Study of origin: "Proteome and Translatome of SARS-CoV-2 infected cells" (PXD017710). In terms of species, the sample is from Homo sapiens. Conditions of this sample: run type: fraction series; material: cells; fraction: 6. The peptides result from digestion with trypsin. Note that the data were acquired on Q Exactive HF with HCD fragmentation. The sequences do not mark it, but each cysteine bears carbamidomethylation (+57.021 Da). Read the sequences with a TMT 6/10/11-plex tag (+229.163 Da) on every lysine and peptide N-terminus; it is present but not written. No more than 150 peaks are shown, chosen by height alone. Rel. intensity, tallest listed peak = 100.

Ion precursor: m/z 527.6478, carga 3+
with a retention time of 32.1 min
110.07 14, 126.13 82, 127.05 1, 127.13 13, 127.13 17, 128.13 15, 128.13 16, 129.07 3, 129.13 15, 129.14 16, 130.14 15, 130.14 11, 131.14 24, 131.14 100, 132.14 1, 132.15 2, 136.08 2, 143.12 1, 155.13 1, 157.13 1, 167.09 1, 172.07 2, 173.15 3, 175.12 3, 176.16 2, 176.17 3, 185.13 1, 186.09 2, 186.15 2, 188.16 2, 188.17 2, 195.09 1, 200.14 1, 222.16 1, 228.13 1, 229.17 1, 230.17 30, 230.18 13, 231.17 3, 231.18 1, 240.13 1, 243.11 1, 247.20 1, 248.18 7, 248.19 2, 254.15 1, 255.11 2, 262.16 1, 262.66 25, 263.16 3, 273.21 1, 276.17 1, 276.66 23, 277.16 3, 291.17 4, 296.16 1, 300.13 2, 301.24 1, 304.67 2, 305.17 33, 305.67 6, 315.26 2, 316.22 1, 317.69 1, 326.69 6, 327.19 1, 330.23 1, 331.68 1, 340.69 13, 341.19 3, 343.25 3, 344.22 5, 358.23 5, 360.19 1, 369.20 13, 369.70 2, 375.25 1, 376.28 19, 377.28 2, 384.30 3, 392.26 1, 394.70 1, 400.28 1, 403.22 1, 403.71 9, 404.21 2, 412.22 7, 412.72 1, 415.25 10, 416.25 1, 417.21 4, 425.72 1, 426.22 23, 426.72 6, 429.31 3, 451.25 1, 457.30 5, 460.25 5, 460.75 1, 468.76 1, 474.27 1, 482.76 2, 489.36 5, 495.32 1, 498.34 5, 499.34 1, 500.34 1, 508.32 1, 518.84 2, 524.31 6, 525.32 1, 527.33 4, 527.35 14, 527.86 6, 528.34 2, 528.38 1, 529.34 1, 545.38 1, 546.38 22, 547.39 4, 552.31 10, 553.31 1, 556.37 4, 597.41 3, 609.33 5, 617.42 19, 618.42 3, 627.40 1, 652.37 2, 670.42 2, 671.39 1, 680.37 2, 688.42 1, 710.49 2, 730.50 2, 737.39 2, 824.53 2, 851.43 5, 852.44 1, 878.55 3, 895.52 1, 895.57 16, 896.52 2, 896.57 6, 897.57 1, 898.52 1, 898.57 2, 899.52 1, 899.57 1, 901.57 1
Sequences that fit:
1. QGHGAGNLAGLK [0.99]
Modifications: only the fixed ones
Chemical formula: C63[13C]8H119N19[15N]2O19
Calculated monoisotopic mass: 1579.9200 Da
Mass error: +1.0 ppm
Bond coverage: 11 of 11
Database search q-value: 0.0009
Protein match: Amino acid transporter heavy chain SLC3A2 (SLC3A2, P08195)
Position in protein: 234-245
Organism: Homo sapiens
Observed mass: 1579.922 Da
Cleavage: one end was not made by the enzyme
Peak assignments: {"110.07": "immonium H", "126.13": "reporter", "127.13": "reporter", "127.13": "reporter", "128.13": "reporter", "128.13": "reporter", "129.07": "int. GA", "129.13": "reporter", "129.14": "reporter", "130.14": "reporter", "130.14": "reporter", "131.14": "reporter", "131.14": "reporter", "132.14": "reporter 13C", "132.15": "reporter 13C", "157.13": "int. LA-CO", "167.09": "int. GH-CO", "172.07": "int. GN", "185.13": "int. LA", "186.09": "int. GAG", "195.09": "int. GH", "200.14": "int. NL-CO", "228.13": "int. NL", "230.17": "cleaved tag", "231.17": "cleaved tag 13C", "243.11": "int. AGN", "276.66": "b3++", "277.16": "b3++ 13C", "296.16": "b4-H2O++", "300.13": "int. GAGN", "305.17": "b4++", "305.67": "b4++ 13C", "330.23": "a1", "331.68": "b5-H2O++", "340.69": "b5++", "341.19": "b5++ 13C", "358.23": "b1", "360.19": "b6-H2O++", "369.20": "b6++", "369.70": "b6++ 13C", "376.28": "y1", "377.28": "y1 13C", "415.25": "b2", "416.25": "b2 13C", "417.21": "b7-H2O++", "426.22": "b7++", "426.72": "b7++ 13C", "482.76": "b8++", "489.36": "y2", "524.31": "a3", "525.32": "a3 13C", "528.38": "y3-H2O", "546.38": "y3", "547.39": "y3 13C", "552.31": "b3", "553.31": "b3 13C", "609.33": "b4", "617.42": "y4", "618.42": "y4 13C", "652.37": "a5", "680.37": "b5", "730.50": "y5", "737.39": "b6", "851.43": "b7", "852.44": "b7 13C", "901.57": "y7"}